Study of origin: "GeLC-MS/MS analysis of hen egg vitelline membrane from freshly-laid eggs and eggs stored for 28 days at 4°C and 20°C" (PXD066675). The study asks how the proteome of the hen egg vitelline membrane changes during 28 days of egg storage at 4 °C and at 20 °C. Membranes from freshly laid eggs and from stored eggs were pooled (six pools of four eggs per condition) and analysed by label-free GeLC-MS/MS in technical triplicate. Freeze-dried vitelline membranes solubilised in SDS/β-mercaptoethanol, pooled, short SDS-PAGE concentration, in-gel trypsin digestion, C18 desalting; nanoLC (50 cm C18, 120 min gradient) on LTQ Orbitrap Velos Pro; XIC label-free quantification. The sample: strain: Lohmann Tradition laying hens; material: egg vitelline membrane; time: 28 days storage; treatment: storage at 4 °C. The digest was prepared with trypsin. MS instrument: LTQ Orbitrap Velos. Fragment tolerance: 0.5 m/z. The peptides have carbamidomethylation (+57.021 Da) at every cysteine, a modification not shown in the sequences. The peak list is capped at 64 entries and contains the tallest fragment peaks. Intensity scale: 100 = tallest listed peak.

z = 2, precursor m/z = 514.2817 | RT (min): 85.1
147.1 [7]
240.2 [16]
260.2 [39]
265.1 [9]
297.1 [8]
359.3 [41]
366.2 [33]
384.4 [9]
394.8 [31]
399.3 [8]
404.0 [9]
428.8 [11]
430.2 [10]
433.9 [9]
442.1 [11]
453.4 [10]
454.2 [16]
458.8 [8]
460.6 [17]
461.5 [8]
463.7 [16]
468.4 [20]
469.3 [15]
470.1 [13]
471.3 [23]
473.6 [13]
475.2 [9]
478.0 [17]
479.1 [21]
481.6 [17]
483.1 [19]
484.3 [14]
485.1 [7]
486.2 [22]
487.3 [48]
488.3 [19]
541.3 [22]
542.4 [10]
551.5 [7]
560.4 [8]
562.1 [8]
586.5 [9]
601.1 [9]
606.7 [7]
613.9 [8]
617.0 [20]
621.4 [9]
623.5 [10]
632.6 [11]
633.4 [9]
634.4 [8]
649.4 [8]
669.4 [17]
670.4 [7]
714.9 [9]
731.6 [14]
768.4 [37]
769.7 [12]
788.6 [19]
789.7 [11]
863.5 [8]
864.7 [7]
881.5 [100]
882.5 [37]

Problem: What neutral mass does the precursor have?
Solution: 1026.549 Da. Working: subtract the proton mass 1.00728 from the m/z, then multiply by 2.

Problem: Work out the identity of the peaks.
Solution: 147.1 = y1, 260.2 = y2, 359.3 = y3, 487.3 = y4, 731.6 = y6, 788.6 = y7, 394.8 = y7(2+), 458.8 = y8(2+), 240.2 = b2, 297.1 = b3, 541.3 = b5, 669.4 = b6, 768.4 = b7, 881.5 = b8, 863.5 = b8-H2O, 366.2 = y6(2+) or a4, 488.3 = y4 isotope, 542.4 = b5 isotope, 670.4 = b6 isotope, 789.7 = y7 isotope, 882.5 = b8 isotope

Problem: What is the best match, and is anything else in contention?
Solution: [Gln->pyro-Glu]-QQGPFQVIK (0.99)

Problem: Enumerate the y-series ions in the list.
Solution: y1, y2, y3, y4, y6, y7 and y8.